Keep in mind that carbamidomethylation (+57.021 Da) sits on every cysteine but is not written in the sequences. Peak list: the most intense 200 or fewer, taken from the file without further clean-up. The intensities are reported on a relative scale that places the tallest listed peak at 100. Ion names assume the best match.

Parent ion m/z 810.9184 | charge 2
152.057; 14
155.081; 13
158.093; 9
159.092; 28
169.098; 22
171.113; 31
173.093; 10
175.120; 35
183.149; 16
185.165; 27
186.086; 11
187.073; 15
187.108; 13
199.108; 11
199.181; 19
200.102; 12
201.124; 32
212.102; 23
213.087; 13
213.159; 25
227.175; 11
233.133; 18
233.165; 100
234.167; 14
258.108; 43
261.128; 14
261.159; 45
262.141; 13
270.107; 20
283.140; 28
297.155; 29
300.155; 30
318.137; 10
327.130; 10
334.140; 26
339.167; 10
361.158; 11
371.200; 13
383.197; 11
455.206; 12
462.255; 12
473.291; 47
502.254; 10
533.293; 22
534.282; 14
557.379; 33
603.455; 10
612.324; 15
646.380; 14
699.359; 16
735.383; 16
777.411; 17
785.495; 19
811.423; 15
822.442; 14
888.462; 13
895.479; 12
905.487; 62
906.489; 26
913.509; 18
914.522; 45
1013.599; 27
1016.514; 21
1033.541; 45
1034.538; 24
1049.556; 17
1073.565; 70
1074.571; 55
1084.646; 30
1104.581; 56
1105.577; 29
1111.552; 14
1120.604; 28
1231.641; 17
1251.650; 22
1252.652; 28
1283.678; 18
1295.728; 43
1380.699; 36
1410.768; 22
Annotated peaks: y2 +DK 262.141, y4 +SL 462.255, y5 +A 533.293, y6 +L 646.380, y7 +M 777.411, y8 +Q 905.487, y10 +PA 1073.565, y12 +GT 1231.641, b2 +LF 261.159, y8-NH3 888.462, a2 233.165, internal PAQ 297.155, internal FEG 334.140, a2 13C 234.167, y8 13C 906.489, y10 13C 1074.571
Putative peptide: LFEGTPAQMLASLDK, probability 0.99
Modified residues: none
Precursor error: -0.4 ppm
Share of listed intensity explained: 28%
Bonds covered: 9 of 14
Protein: Hydroxyacylglutathione hydrolase (gloB, Q1LL91)
Location: 150-164
Taxon: Cupriavidus metallidurans
Residues whose order the peaks leave open: L1-F2, G4-T5, P6-A7, S12-L13, D14-K15

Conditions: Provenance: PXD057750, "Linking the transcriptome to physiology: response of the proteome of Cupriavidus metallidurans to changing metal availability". Taxon: Cupriavidus metallidurans CH34. Proteins were proteolysed with trypsin. Instrument = Orbitrap Exploris 480; fragmentation = HCD.